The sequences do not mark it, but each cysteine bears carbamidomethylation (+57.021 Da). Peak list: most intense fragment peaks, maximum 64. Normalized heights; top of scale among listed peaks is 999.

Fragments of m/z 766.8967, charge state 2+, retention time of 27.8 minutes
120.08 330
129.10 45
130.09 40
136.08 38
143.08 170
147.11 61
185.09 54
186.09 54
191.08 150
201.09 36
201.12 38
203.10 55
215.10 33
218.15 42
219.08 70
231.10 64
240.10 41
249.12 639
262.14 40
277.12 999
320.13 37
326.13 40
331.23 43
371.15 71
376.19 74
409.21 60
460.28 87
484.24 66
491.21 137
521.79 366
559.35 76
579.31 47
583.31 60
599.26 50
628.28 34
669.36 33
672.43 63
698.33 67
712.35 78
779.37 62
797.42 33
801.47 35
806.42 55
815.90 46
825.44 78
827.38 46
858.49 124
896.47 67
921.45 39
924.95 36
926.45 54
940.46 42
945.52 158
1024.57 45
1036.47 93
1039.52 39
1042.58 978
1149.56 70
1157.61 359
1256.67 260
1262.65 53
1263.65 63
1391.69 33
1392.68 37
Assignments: {"147.11": "y1", "218.15": "y2", "331.23": "y3", "460.28": "y4", "559.35": "y5", "672.43": "y6", "801.47": "y7", "858.49": "y8", "945.52": "y9", "1042.58": "y10", "521.79": "y10++", "1157.61": "y11", "579.31": "y11++", "1256.67": "y12", "277.12": "b2", "376.19": "b3", "491.21": "b4", "129.10": "y1-H2O", "130.09": "y1-NH3", "201.12": "y2-NH3", "1024.57": "y10-H2O", "249.12": "a2", "185.09": "int. PS", "215.10": "int. VD", "371.15": "int. PSGE", "484.24": "int. PSGEI", "583.31": "int. PSGEIV", "120.08": "imm F"}
Hits:
  FQ[+0.9840]VDPSGEIVELAK, confident, 99%
Elemental formula: C69H109N15O24
Error: +1.2 ppm
Share of listed intensity explained: 72%
Bonds covered: 12 of 13
Source protein: MYG1 exonuclease (MYG1, Q9HB07)
Stretches of unproven order: F1-Q2

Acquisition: The sample was obtained from Homo sapiens. The sample: run type: fraction series; strain: HEK293; material: cells; fraction: 05. Enzyme: trypsin. Ions fragmented via HCD.